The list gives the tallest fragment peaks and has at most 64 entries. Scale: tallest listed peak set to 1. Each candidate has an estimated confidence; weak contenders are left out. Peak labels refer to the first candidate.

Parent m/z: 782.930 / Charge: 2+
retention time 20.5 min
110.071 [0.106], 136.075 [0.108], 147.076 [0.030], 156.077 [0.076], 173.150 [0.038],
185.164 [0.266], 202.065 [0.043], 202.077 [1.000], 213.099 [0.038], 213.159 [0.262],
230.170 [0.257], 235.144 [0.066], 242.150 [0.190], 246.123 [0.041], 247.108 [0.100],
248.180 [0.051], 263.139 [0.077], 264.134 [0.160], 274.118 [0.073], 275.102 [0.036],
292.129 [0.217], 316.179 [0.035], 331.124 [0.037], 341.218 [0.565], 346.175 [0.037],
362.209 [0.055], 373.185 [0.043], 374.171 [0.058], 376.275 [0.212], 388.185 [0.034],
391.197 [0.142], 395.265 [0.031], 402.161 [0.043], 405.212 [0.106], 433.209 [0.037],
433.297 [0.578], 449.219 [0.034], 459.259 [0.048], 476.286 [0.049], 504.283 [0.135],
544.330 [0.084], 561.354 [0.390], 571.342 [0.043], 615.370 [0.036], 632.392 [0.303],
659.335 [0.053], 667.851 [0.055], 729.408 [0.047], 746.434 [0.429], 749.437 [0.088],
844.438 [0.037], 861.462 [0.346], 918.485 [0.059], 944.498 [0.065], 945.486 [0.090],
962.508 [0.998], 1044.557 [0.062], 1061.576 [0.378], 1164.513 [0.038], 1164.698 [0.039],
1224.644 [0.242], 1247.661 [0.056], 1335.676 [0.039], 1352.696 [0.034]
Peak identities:
376.275,y1 +K[TMT6plex]
433.297,y2 +G
561.354,y3 +Q
632.392,y4 +A
746.434,y5 +N
861.462,y6 +D
962.508,y7 +T
1061.576,y8 +V
1224.644,y9 +Y
1352.696,y10 +Q
213.159,b2 +VL
341.218,b3 +Q
504.283,b4 +Y
544.330,y3-NH3
615.370,y4-NH3
729.408,y5-NH3
844.438,y6-NH3
944.498,y7-H2O
945.486,y7-NH3
1044.557,y8-NH3
1335.676,y10-NH3
667.851,y10-H2O++
185.164,a2
476.286,a4
235.144,internal YV-CO
242.150,internal LQ
263.139,internal YV
264.134,internal QY-CO
292.129,internal QY
331.124,internal TDN
391.197,internal QYV
402.161,internal TDNA
405.212,internal LQY
136.075,Imm-Y
230.170,intact tag
Rank 1: VLQYVTDNAQGK[TMT6plex] - 0.99
Share of listed intensity explained: 75% | Cleavages seen: 10 of 11 | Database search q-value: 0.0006 | Observed mass: 1563.845 Da | Residues whose order the peaks leave open: V1-L2

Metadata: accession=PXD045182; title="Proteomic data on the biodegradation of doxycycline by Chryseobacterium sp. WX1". The sample derives from Chryseobacterium sp. P567. Recorded for this sample: strain: WX1; material: cells; time: 24 h; medium: doxycycline degradation medium. The digesting enzyme was trypsin. Acquired on Orbitrap Exploris 480 with HCD.